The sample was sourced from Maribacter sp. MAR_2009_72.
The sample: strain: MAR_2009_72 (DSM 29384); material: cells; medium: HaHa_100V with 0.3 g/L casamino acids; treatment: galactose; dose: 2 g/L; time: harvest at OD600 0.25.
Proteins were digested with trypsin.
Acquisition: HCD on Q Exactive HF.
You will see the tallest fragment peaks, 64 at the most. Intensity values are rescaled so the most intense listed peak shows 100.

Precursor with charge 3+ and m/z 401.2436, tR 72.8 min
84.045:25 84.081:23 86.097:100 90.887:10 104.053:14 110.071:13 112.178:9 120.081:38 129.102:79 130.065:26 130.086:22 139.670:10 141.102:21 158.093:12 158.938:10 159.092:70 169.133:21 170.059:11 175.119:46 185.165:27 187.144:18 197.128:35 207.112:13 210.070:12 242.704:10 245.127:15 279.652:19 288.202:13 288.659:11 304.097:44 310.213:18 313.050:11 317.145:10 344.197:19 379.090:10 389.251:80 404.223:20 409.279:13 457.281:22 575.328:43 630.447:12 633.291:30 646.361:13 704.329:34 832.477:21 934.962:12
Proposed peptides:
1. FPVLVAWTLR - 90%
Chemical formula: C60H92N14O12 | Calculated mass: 1200.7019 Da | Precursor mass error: +5.9 ppm | Matched intensity: 50% | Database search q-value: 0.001 | Residues whose order the peaks leave open: F1-P2
Peak labels: {"L/I immonium": 86.10, "y3": 389.25, "W immonium": 159.09, "y1": 175.12, "y4": 575.33, "F immonium": 120.08, "int(PV)": 197.13, "b4": 457.28, "int(PV-CO)": 169.13, "y4-NH3++": 279.65, "b3": 344.20, "int(PVL)": 310.21, "b2": 245.13, "y5": 646.36, "y2": 288.20, "int(PVLV)": 409.28, "y1-NH3": 158.09}